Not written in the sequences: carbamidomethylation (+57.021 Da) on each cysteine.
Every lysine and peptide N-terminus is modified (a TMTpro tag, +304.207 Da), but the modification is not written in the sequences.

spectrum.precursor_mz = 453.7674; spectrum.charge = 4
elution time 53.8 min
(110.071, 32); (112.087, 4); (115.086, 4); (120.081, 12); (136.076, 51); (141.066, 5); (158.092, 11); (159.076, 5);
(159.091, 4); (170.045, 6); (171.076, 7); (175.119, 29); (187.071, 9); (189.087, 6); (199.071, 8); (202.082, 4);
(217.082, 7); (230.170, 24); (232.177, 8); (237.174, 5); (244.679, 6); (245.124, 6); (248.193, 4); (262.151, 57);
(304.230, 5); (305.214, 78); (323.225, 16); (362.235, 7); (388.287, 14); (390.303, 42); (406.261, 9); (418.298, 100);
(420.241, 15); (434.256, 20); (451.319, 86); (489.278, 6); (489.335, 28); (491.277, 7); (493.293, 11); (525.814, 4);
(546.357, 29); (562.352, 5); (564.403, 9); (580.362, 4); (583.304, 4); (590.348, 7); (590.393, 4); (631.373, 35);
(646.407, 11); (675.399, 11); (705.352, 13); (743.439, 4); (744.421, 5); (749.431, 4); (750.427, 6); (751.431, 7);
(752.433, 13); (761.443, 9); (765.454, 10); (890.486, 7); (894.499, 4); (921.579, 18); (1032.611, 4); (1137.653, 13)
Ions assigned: y1 +K 451.319, y5 921.579, y6^2 +E 525.814, y7 +S 1137.653, b1 +L 418.298, b2 +A 489.335, b3 +G 546.357, b4 +E 675.399, y2-NH3 590.393, y6-H2O 1032.611, b5-H2O 744.421, a1 390.303, immonium R-NH3 112.087, whole tag 305.214
ID: LAGESESNLRK [99%]
Monoisotopic mass: 1811.0398 Da; Precursor error: +0.4 ppm; Intensity explained: 43%; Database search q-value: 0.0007; Source protein: Transitional endoplasmic reticulum ATPase (Vcp, Q01853); Location: 278-288; Organism: Mus musculus

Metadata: The sample material stems from Mus musculus. Recorded for this sample: material: chondrocytes; extract: total protein (unenriched); fraction: 05. The protease used was trypsin. Tandem mass spectra were obtained on Orbitrap Fusion Lumos.